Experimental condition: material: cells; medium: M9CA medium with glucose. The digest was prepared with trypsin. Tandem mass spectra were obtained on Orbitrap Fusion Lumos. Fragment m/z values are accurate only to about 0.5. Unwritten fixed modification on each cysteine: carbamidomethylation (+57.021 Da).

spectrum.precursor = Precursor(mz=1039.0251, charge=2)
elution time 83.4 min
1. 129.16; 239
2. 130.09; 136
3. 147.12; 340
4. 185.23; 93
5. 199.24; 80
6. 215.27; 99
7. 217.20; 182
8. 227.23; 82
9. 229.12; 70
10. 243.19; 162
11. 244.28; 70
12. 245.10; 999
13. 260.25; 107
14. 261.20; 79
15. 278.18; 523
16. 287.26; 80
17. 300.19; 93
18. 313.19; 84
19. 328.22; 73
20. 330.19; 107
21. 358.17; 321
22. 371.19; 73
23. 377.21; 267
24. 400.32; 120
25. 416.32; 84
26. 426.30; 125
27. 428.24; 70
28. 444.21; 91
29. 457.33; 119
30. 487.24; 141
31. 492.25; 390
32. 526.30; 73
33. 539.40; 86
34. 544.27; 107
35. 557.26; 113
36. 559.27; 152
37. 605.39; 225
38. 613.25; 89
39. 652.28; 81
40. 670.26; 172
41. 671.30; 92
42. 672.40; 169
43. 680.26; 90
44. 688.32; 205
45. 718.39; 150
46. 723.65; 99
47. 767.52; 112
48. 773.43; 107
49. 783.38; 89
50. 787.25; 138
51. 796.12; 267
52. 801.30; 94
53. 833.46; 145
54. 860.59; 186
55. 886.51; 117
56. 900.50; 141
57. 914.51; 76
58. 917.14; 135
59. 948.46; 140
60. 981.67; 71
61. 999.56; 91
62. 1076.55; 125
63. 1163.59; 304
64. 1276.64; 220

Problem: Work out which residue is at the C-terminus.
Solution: The residue is lysine (K).

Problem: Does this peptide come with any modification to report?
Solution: No, none.

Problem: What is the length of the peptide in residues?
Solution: 19 residues.

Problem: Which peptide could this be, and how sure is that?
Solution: DEIEGSGILSKDDIIDVMK
Conf.: 99%

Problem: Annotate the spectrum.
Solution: y1-H2O 129.16, y1 147.12, a2 217.20, b2 245.10, y2-H2O 260.25, y2 278.18, a3 330.19, b3 358.17, y3 377.21, b4 487.24, y4 492.25, b5-H2O 526.30, b5 544.27, y5 605.39, b6-H2O 613.25, b7-H2O 670.26, b7-H2O 13C 671.30, b7 688.32, y6 718.39, y14++ 767.52, a8 773.43, b8-H2O 783.38, y15++ 796.12, b8 801.30, y7 833.46, y16++ 860.59, a9 886.51, b17++ 900.50, b9 914.51, y17++ 917.14, y8 948.46, y18++ 981.67, y9 1076.55, y10 1163.59, y11 1276.64

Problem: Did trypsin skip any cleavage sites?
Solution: The enzyme failed to cut after K11, giving a count of 1.

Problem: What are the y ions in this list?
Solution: y1, y2, y3, y4, y5, y6, y7, y8, y9, y10, y11, y14, y15, y16, y17 and y18.

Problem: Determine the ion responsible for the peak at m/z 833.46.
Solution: The signal at m/z 833.46 corresponds to y7, namely the last 7 residues (DIIDVMK), charge 1+.